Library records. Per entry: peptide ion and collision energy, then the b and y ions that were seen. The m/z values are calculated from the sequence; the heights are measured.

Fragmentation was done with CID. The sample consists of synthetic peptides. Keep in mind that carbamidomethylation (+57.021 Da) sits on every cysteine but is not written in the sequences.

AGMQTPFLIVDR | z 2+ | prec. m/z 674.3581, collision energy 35
(260.1064,6%) (b3),
(389.2143,3%) (y3),
(502.2984,3%) (y4),
(544.8086,18%) (y9^2),
(586.2654,1%) (b6),
(610.3288,26%) (y10^2),
(638.8395,3%) (y11^2),
(959.5019,23%) (b9),
(960.5513,3%) (y8),
(1058.5703,1%) (b10),
(1088.6099,100%) (y9),
(1173.5973,32%) (b11),
(1219.6504,47%) (y10)

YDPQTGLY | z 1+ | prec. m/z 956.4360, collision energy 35
(453.2344,2%) (y4),
(504.2089,4%) (b4),
(605.2566,7%) (b5),
(662.2780,10%) (b6),
(678.3457,57%) (y6),
(775.3621,100%) (b7),
(793.3727,1%) (y7)

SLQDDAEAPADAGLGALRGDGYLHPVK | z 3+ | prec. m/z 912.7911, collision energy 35
(329.1819,1%) (b3),
(343.2340,2%) (y3),
(444.2089,2%) (b4),
(559.2358,5%) (b5),
(630.2729,6%) (b6),
(759.3156,9%) (b7),
(776.9333,4%) (y15^2),
(812.4519,16%) (y16^2),
(813.4617,8%) (y7),
(830.3527,15%) (b8),
(869.9654,4%) (y17^2),
(876.4316,1%) (b18^2),
(954.0103,100%) (y19^2),
(989.5289,82%) (y20^2),
(990.9665,28%) (b21^2),
(1054.0502,56%) (y21^2),
(1089.5687,28%) (y22^2),
(1113.4695,2%) (b11),
(1147.0822,18%) (y23^2),
(1197.5697,4%) (b24^2),
(1204.5957,42%) (y24^2),
(1268.6250,7%) (y25^2),
(1295.6302,1%) (b26^2)

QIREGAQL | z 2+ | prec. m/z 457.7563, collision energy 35
(132.1019,5%) (y1),
(242.1499,20%) (b2),
(260.1605,15%) (y2),
(328.1797,14%) (b6^2),
(331.1976,2%) (y3),
(337.1850,11%) (y6^2),
(388.2191,3%) (y4),
(392.2090,100%) (b7^2),
(393.7271,2%) (y7^2),
(398.2510,9%) (b3),
(517.2617,5%) (y5),
(527.2936,4%) (b4),
(584.3151,3%) (b5),
(655.3522,29%) (b6),
(673.3628,25%) (y6),
(783.4108,13%) (b7),
(786.4468,1%) (y7)

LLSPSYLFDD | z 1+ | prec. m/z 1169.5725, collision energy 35
(509.2242,2%) (y4),
(661.3555,16%) (b6),
(672.2875,6%) (y5),
(774.4396,35%) (b7),
(856.3723,100%) (y7),
(921.5081,16%) (b8),
(943.4044,63%) (y8),
(1036.5350,39%) (b9),
(1056.4884,8%) (y9)

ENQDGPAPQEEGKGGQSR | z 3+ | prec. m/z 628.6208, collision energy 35
(244.0928,2%) (b2),
(345.1881,5%) (y7^2),
(372.1514,2%) (b3),
(409.7094,3%) (y8^2),
(447.2310,1%) (y4),
(474.2307,8%) (y9^2),
(487.1783,3%) (b4),
(504.2525,5%) (y5),
(538.2599,3%) (y10^2),
(544.1998,2%) (b5),
(586.7864,100%) (y11^2),
(622.3049,5%) (y12^2),
(670.8313,41%) (y13^2),
(690.8049,1%) (b13^2),
(699.3420,38%) (y14^2),
(712.2897,2%) (b7),
(747.8264,7%) (b15^2),
(756.8555,46%) (y15^2),
(820.8848,12%) (y16^2)

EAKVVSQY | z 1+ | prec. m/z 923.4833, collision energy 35
(310.1397,3%) (y2),
(329.1819,12%) (b3),
(397.1718,5%) (y3),
(428.2504,51%) (b4),
(496.2402,4%) (y4),
(527.3188,100%) (b5),
(595.3086,17%) (y5),
(614.3508,31%) (b6),
(723.4036,45%) (y6),
(742.4094,95%) (b7),
(794.4407,25%) (y7)

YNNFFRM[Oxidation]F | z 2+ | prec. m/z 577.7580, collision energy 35
(166.0863,5%) (y1),
(278.1135,63%) (b2),
(313.1216,17%) (y2),
(392.1565,18%) (b3),
(421.7008,7%) (b6^2),
(439.2049,10%) (y6^2),
(469.2228,58%) (y3),
(495.2185,73%) (b7^2),
(496.2263,9%) (y7^2),
(539.2249,38%) (b4),
(616.2912,100%) (y4),
(686.2933,9%) (b5),
(763.3596,47%) (y5),
(842.3944,25%) (b6),
(877.4025,76%) (y6),
(989.4298,8%) (b7),
(991.4454,8%) (y7)

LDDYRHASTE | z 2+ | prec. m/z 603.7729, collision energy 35
(229.1183,5%) (b2),
(249.1081,16%) (y2),
(336.1401,7%) (y3),
(344.1452,11%) (b3),
(350.6723,2%) (y6^2),
(400.6879,24%) (b6^2),
(407.1772,5%) (y4),
(432.2039,22%) (y7^2),
(436.2065,20%) (b7^2),
(479.7225,44%) (b8^2),
(489.7174,100%) (y8^2),
(507.2086,11%) (b4),
(530.2463,53%) (b9^2),
(544.2361,20%) (y5),
(547.2309,44%) (y9^2),
(663.3097,16%) (b5),
(700.3373,20%) (y6),
(800.3686,24%) (b6),
(863.4006,16%) (y7),
(871.4057,47%) (b7),
(958.4377,24%) (b8),
(978.4276,13%) (y8),
(1093.4545,4%) (y9)

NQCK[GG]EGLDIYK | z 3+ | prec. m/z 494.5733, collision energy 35
(243.1088,5%) (b2),
(269.6472,1%) (y4^2),
(310.1761,4%) (y2),
(323.1423,3%) (b4^2),
(326.1892,3%) (y5^2),
(354.7000,1%) (y6^2),
(387.6636,5%) (b5^2),
(403.1394,3%) (b3),
(416.1743,42%) (b6^2),
(423.2602,5%) (y3),
(472.7164,5%) (b7^2),
(530.2299,2%) (b8^2),
(538.2871,12%) (y4),
(540.2902,4%) (y8^2),
(586.7719,1%) (b9^2),
(620.3055,16%) (y9^2),
(645.2773,1%) (b4),
(651.3712,7%) (y5),
(668.3035,2%) (b10^2),
(684.3348,100%) (y10^2),
(708.3926,16%) (y6),
(837.4352,4%) (y7)

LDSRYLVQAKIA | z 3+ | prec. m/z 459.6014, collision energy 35
(201.6392,1%) (y4^2),
(203.1390,8%) (y2),
(229.1183,19%) (b2),
(265.6685,14%) (y5^2),
(315.2027,19%) (y6^2),
(316.1503,1%) (b3),
(318.1610,2%) (b5^2),
(331.2340,7%) (y3),
(371.7447,2%) (y7^2),
(374.7030,27%) (b6^2),
(402.2711,45%) (y4),
(424.2372,76%) (b7^2),
(453.2764,2%) (y8^2),
(472.2514,6%) (b4),
(488.2665,20%) (b8^2),
(523.7851,4%) (b9^2),
(530.3297,100%) (y5),
(531.3269,31%) (y9^2),
(574.8430,65%) (y10^2),
(587.8326,29%) (b10^2),
(629.3981,22%) (y6),
(632.3564,58%) (y11^2),
(635.3148,18%) (b5),
(644.3746,45%) (b11^2),
(748.3988,27%) (b6),
(847.4672,14%) (b7),
(1046.5629,2%) (b9)